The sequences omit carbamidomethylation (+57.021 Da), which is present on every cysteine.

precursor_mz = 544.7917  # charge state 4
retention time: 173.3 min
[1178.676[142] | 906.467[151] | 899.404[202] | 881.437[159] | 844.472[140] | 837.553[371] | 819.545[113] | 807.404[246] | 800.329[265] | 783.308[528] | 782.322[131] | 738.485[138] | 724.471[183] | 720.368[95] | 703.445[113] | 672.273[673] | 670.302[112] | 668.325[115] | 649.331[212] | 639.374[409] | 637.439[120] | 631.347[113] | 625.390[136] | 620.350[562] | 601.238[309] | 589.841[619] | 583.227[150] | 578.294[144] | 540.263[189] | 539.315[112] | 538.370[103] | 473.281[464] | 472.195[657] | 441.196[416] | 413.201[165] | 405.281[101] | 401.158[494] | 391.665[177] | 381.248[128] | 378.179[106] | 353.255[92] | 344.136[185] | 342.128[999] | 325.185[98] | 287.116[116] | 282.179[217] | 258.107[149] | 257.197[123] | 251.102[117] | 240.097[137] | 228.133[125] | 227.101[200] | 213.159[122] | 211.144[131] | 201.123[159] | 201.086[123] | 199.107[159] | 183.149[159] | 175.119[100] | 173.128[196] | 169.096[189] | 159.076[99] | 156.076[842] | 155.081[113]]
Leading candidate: KKPALVSIPEDVVQAEAGGMH
Confidence in the match: 99%
Elemental formula: C95H158N26O30S
Calculated mass: 2175.1358 Da
Source protein: Regulator of chromosome condensation (RCC1, P18754)
Organism: Homo sapiens
Observed mass: 2175.138 Da
Peak labels: 156.08 is y1, 169.10 is int(PA), 173.13 is int(SI-28), 183.15 is int(IP-28), 199.11 is int(PE-28), 201.09 is y4^2+, 201.12 is int(SI), 211.14 is int(IP), 213.16 is int(LV), 227.10 is int(PE), 228.13 is int(VQ), 240.10 is int(EAG-18), 257.20 is b2, 258.11 is int(EAG), 282.18 is int(PAL), 287.12 is y2, 342.13 is int(PED), 344.14 is y3, 381.25 is int(PALV), 391.67 is y8-18^2+, 401.16 is y4, 441.20 is y9-18^2+, 472.20 is y5, 538.37 is b5, 540.26 is int(PEDVV), 583.23 is y6-18, 589.84 is b11^2+, 601.24 is y6, 637.44 is b6, 639.37 is b12^2+, 668.33 is int(PEDVVQ), 670.30 is y13^2+, 672.27 is y7, 724.47 is b7, 782.32 is y8-18, 783.31 is y8-17, 800.33 is y8, 819.55 is b8-18, 837.55 is b8, 844.47 is b16-17^2+, 899.40 is y9, 1178.68 is b11

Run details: Sample: Homo sapiens. Conditions of this sample: strain: K562; treatment: none (nuclear proteome); extract: nuclear extract, FASP digest; method: label-free, SAX fractionation; fraction: SAX pH 8. The fragmentation method was HCD.